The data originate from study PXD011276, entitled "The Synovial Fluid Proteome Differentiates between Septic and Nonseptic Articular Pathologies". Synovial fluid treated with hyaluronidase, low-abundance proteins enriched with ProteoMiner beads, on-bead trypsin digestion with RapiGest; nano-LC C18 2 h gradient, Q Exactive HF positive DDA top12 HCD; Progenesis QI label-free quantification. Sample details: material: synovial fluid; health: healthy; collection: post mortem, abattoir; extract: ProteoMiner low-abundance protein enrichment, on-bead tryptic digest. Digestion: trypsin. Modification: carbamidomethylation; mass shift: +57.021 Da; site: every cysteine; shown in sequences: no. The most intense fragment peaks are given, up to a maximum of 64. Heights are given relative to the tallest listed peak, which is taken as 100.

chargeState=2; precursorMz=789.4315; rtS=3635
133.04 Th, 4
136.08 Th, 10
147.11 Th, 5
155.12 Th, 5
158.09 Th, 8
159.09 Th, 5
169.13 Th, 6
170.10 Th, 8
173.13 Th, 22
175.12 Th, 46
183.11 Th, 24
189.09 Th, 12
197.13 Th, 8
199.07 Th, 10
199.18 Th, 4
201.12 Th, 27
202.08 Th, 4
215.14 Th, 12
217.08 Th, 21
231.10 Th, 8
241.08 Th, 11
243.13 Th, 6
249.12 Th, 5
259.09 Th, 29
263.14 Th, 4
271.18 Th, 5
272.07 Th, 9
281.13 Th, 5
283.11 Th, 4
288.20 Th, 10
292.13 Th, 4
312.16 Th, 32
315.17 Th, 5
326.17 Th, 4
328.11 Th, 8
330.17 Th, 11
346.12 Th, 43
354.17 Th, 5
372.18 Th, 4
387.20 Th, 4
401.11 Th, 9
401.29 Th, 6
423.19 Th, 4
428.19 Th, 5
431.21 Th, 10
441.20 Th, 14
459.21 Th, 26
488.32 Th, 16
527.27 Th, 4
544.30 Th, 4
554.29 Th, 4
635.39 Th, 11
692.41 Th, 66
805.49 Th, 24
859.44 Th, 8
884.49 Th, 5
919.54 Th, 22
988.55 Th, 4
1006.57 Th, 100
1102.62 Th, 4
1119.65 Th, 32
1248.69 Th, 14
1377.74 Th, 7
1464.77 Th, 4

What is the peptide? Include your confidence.
- LSEEISNLGFSLLR, 0.99

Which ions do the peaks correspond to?
1006.57 = y9 | 692.41 = y6 | 175.12 = y1 | 346.12 = int. SEE | 1119.65 = y10 | 312.16 = b3-18 | 259.09 = int. EE | 201.12 = b2 | 459.21 = b4 | 183.11 = b2-18 | 805.49 = y7 | 173.13 = a2 | 919.54 = y8 | 217.08 = int. SE | 488.32 = y4 | 1248.69 = y11 | 441.20 = b4-18 | 189.09 = int. SE-28 | 215.14 = int. EI-28 | 241.08 = int. EE-18 | 330.17 = b3 | 635.39 = y5 | 288.20 = y2 | 199.07 = int. SE-18 | 431.21 = a4 | 158.09 = y1-17 | 328.11 = int. SEE-18 | 231.10 = int. EE-28 | 1377.74 = y12 | 243.13 = int. EI | 401.29 = y3 | 271.18 = y2-17 | 354.17 = int. EEI-18 | 315.17 = int. ISN | 202.08 = int. SN | 988.55 = y9-18 | 292.13 = int. GFS | 1102.62 = y10-17 | 372.18 = int. EEI | 1464.77 = y13 | 554.29 = b5-18

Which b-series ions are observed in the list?
b2, b3 and b4.

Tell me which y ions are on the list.
y1, y2, y3, y4, y5, y6, y7, y8, y9, y10, y11, y12 and y13.